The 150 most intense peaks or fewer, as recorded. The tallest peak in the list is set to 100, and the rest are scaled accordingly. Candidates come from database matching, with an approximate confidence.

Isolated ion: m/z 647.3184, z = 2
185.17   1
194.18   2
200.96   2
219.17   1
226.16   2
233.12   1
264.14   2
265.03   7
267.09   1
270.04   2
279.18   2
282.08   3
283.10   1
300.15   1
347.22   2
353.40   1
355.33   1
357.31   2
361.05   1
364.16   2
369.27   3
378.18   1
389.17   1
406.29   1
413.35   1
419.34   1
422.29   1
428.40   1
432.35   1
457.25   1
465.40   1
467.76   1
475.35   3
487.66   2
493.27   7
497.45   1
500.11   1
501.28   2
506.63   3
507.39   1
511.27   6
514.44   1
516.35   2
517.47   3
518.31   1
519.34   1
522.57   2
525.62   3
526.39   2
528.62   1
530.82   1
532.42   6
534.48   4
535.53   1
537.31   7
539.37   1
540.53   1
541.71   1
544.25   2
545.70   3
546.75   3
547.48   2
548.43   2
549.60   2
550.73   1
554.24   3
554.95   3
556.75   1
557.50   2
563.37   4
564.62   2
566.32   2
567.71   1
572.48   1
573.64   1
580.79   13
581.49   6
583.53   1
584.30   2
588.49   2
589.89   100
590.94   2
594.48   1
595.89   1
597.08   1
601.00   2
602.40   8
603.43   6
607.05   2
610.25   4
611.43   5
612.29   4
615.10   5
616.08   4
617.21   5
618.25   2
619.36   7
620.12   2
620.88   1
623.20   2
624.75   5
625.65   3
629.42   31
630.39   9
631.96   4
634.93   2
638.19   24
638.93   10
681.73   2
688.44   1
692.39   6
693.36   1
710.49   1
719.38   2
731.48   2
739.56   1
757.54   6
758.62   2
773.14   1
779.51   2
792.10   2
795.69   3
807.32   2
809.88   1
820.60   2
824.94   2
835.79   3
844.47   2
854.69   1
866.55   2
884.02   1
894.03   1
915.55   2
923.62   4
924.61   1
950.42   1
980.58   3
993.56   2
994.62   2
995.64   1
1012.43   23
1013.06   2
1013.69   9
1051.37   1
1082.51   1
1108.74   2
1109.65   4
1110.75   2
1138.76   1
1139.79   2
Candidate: DR(+10)PAIESSNER(+10)
Confidence in the match: confident, 99%
Close rivals: none close
Modified residues: a heavy SILAC label on R2 and a heavy SILAC label on R11
Monoisotopic mass: 1292.6224 Da
Error: -0.1 ppm
Matched intensity: 38%
Backbone bonds with an ion: 9 of 10
Organism: Staphylococcus aureus
Observed mass: 1292.622 Da
Interpreted peaks:
- b2-H2O, 264.14
- b2-NH3, 265.03
- b2, 282.08
- b5, 563.37
- y10-H2O^2, 580.79
- y10^2, 589.89
- y5, 602.40
- precursor-H2O^2, 638.19
- b6, 692.39
- b6 iso1, 693.36
- y6, 731.48
- y7, 844.47
- b8, 866.55
- y8, 915.55
- b9, 980.58
- y9, 1012.43
- b10, 1109.65
- b10 iso1, 1110.75

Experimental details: The sample derives from Staphylococcus aureus subsp. aureus str. Newman. Protease: trypsin. Fragment ions were generated by CID. Fragments were measured at unit resolution, so match them within 0.5 m/z.